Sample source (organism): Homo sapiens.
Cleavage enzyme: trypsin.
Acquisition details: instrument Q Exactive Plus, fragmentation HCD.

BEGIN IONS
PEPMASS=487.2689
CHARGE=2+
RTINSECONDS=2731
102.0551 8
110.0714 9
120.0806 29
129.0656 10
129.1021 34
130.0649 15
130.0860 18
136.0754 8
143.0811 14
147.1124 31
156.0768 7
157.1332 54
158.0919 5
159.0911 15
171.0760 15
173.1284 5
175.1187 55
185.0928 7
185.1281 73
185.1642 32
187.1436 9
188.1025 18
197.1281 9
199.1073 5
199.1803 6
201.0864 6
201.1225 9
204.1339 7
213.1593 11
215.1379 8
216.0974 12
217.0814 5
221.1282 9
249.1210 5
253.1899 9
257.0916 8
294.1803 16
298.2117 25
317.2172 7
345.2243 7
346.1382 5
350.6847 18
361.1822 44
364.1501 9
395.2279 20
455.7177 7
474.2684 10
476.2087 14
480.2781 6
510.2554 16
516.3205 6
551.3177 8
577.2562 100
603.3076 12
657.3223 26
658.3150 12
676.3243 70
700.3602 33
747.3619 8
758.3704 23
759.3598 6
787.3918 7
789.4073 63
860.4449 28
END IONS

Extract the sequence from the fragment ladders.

A precursor at m/z 487.2689 with charge 2+ means a neutral mass of 972.523 Da.

The y ladder begins at 19.018 (water plus a proton) and is read from the C-terminus:
y1 175.1187: +156.1009 = R
y(n) 361.1822: +186.0635 = a gap consistent with W, or A + D, or E + G
y(n) 476.2087: +115.0265 = D
y(n) 577.2562: +101.0475 = T
y(n) 676.3243: +99.0681 = V
y(n) 789.4073: +113.0830 = L/I
y(n) 860.4449: +71.0376 = A
MH+ - last y ion: 113.09 = L/I

Series: b; read from: N-terminus; start: a proton (1.007):
b2 185.1281: +184.1208 = a gap consistent with A + L/I
b3 298.2117: +113.0836 = L/I

These steps get as far as LALVTD<gap 186.0635>R, leaving the gaps open. L is written for L/I.

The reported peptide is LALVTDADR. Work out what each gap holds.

AD weighs 186.064, for the gap of 186.0635.
Its calculated mass is 972.524 Da, and the precursor gives 972.523.

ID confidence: 99%
Annotated peaks: 157.1332 (a2), 158.0919 (y1-NH3), 173.1284 (int VT-CO), 175.1187 (y1), 185.1281 (b2), 185.1642 (int LV-CO), 201.1225 (int VT), 213.1593 (int LV), 217.0814 (int TD), 298.2117 (b3), 361.1822 (y3), 476.2087 (y4), 577.2562 (y5), 658.3150 (y6-H2O), 676.3243 (y6), 789.4073 (y7), 860.4449 (y8)
Probably co-isolated: NTTFDTFK (2+, m/z 487.23): 147.1124 (y1), 216.0974 (b2), 294.1803 (y2), 395.2279 (y3), 510.2554 (y4), 657.3223 (y5), 758.3704 (y6)